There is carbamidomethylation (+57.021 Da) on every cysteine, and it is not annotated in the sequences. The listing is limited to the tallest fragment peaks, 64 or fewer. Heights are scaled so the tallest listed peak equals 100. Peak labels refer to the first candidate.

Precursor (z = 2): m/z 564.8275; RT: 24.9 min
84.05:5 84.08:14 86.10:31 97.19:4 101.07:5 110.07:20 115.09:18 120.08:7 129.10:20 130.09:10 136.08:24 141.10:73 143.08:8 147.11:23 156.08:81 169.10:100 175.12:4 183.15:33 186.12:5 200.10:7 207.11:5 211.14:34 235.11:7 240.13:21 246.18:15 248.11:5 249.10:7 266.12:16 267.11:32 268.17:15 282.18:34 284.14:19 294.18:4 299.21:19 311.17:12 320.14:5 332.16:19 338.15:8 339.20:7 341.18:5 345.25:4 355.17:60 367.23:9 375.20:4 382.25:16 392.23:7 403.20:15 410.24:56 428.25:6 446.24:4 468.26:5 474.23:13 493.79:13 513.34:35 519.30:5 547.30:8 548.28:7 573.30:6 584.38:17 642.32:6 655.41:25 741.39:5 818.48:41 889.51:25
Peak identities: K-NH3 immonium (84.08); a2+ (115.09); y1-H2O+ (129.10); y1-NH3+ (130.09); Y immonium (136.08); b2+ (143.08); y1+ (147.11); b3+ (240.13); y2+ (246.18); internal PAV (268.17); b4+ (311.17); internal PAY (332.16); internal APAV (339.20); y3+ (345.25); internal PAVV (367.23); internal APAY (403.20); a5+ (446.24); b5+ (474.23); y10++ (493.79); y5+ (513.34); y6+ (584.38); y7+ (655.41); y8+ (818.48); y9+ (889.51)
Assignment: AAPAYAAPAVVK
Certainty: confident, 99%
Close rivals: none
Formula: C53H85N13O14 | Matched intensity: 35% | Bond coverage: 9 of 11 | Precursor neutral mass: 1127.640 Da

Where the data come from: Sample conditions: material: dried whole insect powder. Enzyme used for proteolysis: trypsin. Instrument: Q Exactive HF.